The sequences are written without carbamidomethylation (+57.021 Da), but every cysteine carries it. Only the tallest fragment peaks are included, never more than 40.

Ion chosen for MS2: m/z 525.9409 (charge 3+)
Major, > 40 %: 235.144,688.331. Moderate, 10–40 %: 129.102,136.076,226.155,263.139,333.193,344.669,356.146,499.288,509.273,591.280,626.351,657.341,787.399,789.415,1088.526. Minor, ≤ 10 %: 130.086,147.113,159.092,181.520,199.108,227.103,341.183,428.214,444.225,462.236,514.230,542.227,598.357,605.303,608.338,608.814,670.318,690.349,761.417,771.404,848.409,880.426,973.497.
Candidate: YVPKDSVVPEEWK
Match confidence: 99%
Modified residues: none; Calculated mass: 1574.7981 Da; Mass error: +1.8 ppm; Intensity explained: 88%; Cleavages seen: 11 of 12; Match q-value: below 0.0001; Protein: Alveolin domain containing intermediate filament IMC1 (ALV1, A0A125YFV7); Protein's organism: Toxoplasma gondii; Neutral mass: 1574.801 Da
Fragment ions:
- 129.10: y1-H2O
- 130.09: y1-NH3
- 136.08: immonium Y
- 147.11: y1
- 159.09: immonium W
- 199.11: internal PE-CO
- 226.16: internal PK
- 227.10: internal PE
- 235.14: a2
- 263.14: b2
- 333.19: y2
- 341.18: internal PKD
- 344.67: y5++
- 356.15: internal PEE
- 428.21: internal PKDS
- 444.23: y3-H2O
- 462.24: y3
- 542.23: internal PEEW
- 591.28: y4
- 608.81: y10++
- 626.35: internal PKDSVV
- 657.34: y11++
- 670.32: y5-H2O
- 688.33: y5
- 690.35: b6
- 761.42: a7
- 771.40: b7-H2O
- 787.40: y6
- 789.42: b7
- 973.50: y8
- 1088.53: y9

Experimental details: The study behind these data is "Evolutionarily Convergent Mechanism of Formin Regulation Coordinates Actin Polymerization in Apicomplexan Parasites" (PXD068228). Species sampled: Toxoplasma gondii ME49. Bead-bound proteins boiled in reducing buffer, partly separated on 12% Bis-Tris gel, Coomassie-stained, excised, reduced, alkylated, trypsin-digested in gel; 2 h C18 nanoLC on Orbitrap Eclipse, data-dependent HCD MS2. Recorded for this sample: strain: ME49; extract: in-gel tryptic digest. Proteins were digested with trypsin. Spectra were acquired on Orbitrap Eclipse.